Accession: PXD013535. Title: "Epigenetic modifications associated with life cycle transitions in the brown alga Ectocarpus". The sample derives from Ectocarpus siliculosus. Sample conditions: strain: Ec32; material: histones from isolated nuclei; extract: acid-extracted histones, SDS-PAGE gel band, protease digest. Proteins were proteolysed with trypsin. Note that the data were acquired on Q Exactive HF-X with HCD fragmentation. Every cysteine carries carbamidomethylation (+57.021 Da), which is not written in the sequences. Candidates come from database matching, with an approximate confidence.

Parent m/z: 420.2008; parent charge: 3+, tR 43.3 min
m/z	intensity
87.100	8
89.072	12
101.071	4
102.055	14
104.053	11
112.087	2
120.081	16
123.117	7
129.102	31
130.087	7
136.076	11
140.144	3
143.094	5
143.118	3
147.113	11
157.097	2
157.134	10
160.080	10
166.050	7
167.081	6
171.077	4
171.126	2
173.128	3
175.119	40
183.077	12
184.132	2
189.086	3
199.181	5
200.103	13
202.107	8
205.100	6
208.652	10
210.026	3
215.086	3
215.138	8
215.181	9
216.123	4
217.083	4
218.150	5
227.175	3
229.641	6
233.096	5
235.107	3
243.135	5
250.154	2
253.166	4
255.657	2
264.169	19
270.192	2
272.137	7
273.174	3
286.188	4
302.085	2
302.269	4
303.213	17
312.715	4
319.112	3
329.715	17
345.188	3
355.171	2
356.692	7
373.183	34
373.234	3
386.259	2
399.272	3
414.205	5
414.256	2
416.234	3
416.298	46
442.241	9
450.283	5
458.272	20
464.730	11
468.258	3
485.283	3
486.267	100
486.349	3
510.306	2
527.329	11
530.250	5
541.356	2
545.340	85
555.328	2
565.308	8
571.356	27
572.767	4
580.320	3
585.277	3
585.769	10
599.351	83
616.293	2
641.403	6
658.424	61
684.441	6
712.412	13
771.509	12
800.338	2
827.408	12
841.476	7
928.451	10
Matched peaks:
101.07 → imm. Q
104.05 → imm. M
112.09 → imm. R-NH3
120.08 → imm. F
129.10 → y1-H2O
130.09 → y1-NH3
147.11 → y1
183.08 → b2-NH3
200.10 → b2
356.69 → y5++
414.21 → y6++
450.28 → y3
464.73 → y7++
530.25 → y8++
565.31 → y4
585.28 → y9-H2O++
585.77 → y9-NH3++
827.41 → y6
928.45 → y7
Likeliest peptide: AQMTDFDRFK
How sure: 90%
Modifications: none
Molecular formula: C55H83N15O17S
Calculated monoisotopic mass: 1257.5812 Da
Mass error: -0.5 ppm
Share of listed intensity explained: 17%
Cleavages seen: 7 of 9
Source protein: Large ribosomal subunit protein eL14 domain-containing protein (Esi_0118_0023, D7FI71)
Protein positions: 102-111
Protein's organism: Ectocarpus siliculosus
Measured neutral mass: 1257.581 Da
Stretches of unproven order: A1-Q2, R8-F9
Likely co-fragmented peptide: RDTLLLELKR [z=3] - y1 175.12, b2 272.14, y2 303.21, b3 373.18, y3 416.30, b4 486.27, y4 545.34, b5 599.35, y5 658.42, y6 771.51, b7 841.48